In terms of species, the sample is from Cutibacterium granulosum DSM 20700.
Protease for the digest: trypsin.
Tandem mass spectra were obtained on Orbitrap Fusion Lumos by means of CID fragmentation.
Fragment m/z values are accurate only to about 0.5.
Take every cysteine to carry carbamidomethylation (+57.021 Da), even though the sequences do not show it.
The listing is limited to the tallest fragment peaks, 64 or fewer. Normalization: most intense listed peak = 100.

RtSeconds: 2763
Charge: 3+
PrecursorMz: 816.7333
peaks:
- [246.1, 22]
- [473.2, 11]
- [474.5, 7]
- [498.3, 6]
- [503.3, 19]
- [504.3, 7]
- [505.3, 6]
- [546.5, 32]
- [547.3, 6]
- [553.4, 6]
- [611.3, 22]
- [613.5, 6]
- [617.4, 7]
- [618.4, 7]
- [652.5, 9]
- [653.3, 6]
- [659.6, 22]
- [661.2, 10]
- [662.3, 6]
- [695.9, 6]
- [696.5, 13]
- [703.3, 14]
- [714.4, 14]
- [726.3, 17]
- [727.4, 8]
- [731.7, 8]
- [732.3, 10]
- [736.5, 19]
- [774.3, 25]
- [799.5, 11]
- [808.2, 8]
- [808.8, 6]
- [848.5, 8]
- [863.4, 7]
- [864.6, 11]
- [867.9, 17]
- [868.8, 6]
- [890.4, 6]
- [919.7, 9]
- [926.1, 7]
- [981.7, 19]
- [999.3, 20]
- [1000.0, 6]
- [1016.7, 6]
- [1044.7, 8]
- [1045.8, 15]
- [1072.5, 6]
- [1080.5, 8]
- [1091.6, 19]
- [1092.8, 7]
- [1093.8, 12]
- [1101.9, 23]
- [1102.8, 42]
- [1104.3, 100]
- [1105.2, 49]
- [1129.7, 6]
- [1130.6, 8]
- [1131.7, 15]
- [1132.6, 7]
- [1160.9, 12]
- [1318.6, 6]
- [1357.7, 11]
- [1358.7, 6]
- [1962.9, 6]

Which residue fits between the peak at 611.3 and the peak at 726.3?
The gap comes to 115.0. The residue that fits is aspartate (D), residue mass 115.0.

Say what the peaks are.
y20²⁺ at 1104.3 | y9²⁺ at 546.5 | y14²⁺ or y21³⁺ at 774.3 | b20²⁺ at 1101.9 | y2 at 246.1 | y5 at 611.3 | y11²⁺ at 659.6 | y18²⁺ at 999.3 | y9 at 1091.6 | y20³⁺ at 736.5 | y6 at 726.3 | y16²⁺ at 867.9 | b11 at 1131.7 | b6 at 714.4 | b6-H2O at 696.5 | y21²⁺ at 1160.9 | b13 at 1357.7 | b17²⁺ at 919.7 | y6 M+1 at 727.4 | y7 at 863.4 | y17³⁺ at 617.4 | b11 M+1 at 1132.6 | a10 at 1016.7 | y4 at 498.3 | b17³⁺ at 613.5 | b13 M+1 at 1358.7

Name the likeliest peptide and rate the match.
- KLPIFDGMAASPEPMHDIHDAR: 99%

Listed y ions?
y2, y4, y5, y6, y7, y9, y11, y16, y17, y18, y20 and y21.

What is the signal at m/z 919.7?
The ion b17²⁺ accounts for m/z 919.7: the first 17 residues (KLPIFDGMAASPEPMHD), charge 2+.